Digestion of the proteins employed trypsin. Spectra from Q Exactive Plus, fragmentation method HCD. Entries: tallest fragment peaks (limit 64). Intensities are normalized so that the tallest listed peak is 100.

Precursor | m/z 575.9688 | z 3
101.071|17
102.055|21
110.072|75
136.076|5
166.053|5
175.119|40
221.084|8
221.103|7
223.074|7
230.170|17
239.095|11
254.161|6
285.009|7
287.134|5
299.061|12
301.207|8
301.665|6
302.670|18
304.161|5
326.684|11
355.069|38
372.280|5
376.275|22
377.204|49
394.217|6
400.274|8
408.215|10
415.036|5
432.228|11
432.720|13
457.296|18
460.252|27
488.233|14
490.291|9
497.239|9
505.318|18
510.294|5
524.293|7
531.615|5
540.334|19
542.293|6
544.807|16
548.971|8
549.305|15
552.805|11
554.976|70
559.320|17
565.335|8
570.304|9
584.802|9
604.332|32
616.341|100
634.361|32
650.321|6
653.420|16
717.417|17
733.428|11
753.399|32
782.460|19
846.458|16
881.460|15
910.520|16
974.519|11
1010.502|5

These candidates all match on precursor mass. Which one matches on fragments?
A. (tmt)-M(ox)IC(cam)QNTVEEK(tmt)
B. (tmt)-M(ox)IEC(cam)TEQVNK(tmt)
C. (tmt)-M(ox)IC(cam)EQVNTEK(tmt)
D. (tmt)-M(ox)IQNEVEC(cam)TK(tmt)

A
The number of matched b and y ions is 7 for A, 3 for B, 5 for C and 3 for D.

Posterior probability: 99%
Annotation: y1+ 376.275; y2+ 505.318; y3+ 634.361; y4+ 733.428; b1+ 377.204; b2+ 490.291; b3+ 650.321; y3-H2O+ 616.341; imm(Q) 101.071; imm(E) 102.055; intact tag 230.170